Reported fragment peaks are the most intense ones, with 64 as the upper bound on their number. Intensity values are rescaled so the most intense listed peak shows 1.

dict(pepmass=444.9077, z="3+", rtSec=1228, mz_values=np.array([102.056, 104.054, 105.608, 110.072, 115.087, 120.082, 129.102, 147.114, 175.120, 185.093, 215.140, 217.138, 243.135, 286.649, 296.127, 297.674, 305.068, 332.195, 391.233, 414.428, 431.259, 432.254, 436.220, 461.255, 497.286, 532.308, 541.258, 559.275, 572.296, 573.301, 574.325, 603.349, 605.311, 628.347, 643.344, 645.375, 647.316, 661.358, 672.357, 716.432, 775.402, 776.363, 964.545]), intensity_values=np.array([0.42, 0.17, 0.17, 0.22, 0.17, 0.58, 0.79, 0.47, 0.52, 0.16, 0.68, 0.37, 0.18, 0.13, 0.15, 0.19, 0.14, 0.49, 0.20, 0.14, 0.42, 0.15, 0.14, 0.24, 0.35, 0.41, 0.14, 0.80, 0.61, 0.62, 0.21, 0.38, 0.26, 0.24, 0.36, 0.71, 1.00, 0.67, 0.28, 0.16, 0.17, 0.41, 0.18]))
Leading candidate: KDSDLLETVGQK (99%)
Molecular formula: C56H97N15O22
Calculated monoisotopic mass: 1331.6933 Da
Matched intensity: 34%
Bond coverage: 6 of 11
From protein: Glycosyl transferase family 1 domain-containing protein (C3Y92_20090, A0A4P6HVN2)
Residues: 172-183
Precursor neutral mass: 1331.701 Da
Peak labels: 102.056 is immonium E; 129.102 is y1-H2O; 147.114 is y1; 332.195 is y3; 431.259 is y4; 532.308 is y5; 541.258 is b5-H2O; 559.275 is b5; 643.344 is y6-H2O; 661.358 is y6; 672.357 is b6

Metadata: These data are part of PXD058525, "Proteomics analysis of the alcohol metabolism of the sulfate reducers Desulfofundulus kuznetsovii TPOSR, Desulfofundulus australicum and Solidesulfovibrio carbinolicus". Conditions of this sample: material: cells; genotype: wild type; treatment: electron donor: methanol; dose: 20 mM; medium: sulfate basal medium with cobalt and vitamin B12; time: mid-exponential phase. The protease here was trypsin. Fragmentation by HCD; spectra measured on Orbitrap Exploris 480.